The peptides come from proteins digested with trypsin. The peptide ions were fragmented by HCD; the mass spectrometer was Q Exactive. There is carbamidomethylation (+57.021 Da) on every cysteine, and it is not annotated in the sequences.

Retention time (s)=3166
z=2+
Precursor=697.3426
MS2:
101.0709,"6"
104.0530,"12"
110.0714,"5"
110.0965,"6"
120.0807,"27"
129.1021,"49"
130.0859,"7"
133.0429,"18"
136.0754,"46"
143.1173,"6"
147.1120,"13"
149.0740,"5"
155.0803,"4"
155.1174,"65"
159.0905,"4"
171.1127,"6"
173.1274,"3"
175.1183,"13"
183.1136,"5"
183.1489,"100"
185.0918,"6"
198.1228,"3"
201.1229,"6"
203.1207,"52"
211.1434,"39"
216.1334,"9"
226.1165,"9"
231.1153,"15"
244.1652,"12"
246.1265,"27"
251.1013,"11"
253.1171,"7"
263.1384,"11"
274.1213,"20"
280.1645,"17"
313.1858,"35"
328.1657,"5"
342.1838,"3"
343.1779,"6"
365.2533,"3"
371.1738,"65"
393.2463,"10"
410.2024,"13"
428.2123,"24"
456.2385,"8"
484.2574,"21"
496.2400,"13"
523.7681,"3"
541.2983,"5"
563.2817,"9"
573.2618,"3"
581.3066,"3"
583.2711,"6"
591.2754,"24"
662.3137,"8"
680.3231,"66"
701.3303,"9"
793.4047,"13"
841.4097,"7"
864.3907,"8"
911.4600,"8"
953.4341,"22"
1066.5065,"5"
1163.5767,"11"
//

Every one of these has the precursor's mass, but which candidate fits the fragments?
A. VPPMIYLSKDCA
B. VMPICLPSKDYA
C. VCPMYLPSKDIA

Best fit: B
Series b and y, matched ions: 0 for A, 10 for B and 0 for C.

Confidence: confident, 99%
Peak identities: 104.0530 is immonium M, 133.0429 is immonium C(cam), 136.0754 is immonium Y, 203.1207 is a2, 231.1153 is b2, 253.1171 is y2, 313.1858 is internal-PSK, 328.1657 is b3, 342.1838 is internal-MPI, 371.1738 is internal-PIC, 428.2123 is internal-PSKD, 484.2574 is internal-PICL, 496.2400 is y4, 581.3066 is internal-PICLP, 583.2711 is y5, 591.2754 is internal-PSKDY, 662.3137 is y6-H2O, 680.3231 is y6, 793.4047 is y7, 953.4341 is y8, 1066.5065 is y9, 1163.5767 is y10